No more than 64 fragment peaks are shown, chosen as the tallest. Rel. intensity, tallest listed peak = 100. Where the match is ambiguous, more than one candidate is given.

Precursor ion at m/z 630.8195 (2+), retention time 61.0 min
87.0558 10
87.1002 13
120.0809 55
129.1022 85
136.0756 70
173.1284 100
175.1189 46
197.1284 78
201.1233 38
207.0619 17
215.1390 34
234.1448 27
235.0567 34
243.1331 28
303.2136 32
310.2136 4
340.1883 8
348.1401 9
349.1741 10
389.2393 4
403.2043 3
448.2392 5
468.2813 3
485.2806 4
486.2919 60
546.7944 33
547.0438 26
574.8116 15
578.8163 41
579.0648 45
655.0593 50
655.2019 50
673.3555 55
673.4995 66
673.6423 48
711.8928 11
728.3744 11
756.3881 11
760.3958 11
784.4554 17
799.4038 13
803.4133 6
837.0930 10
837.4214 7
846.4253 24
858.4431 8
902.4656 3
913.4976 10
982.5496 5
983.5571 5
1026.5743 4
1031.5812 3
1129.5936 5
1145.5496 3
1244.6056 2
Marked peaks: y3 at 389.2393; y4 at 486.2919; y7 at 784.4554; y8 at 913.4976; y9 at 1026.5743; y10 at 1129.5936; b2 at 235.0567; b3 at 348.1401; y1-H2O at 129.1022; y4-H2O at 468.2813; a2 at 207.0619; imm. N at 87.0558
Best candidate: MCLEANIPLEK
Match probability: 90%
Modified residues: none; Monoisotopic mass: 1259.6254 Da; Precursor mass error: -0.7 ppm; Matched intensity: 19%; Bonds covered: 6 of 10; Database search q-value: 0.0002

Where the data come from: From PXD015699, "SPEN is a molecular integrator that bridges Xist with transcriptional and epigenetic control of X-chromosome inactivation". This sample is of Mus musculus origin. Conditions of this sample: material: nuclear extract; extract: GFP-trap immunoprecipitate. The protease used was trypsin. Run on Q Exactive HF-X, fragmented with HCD.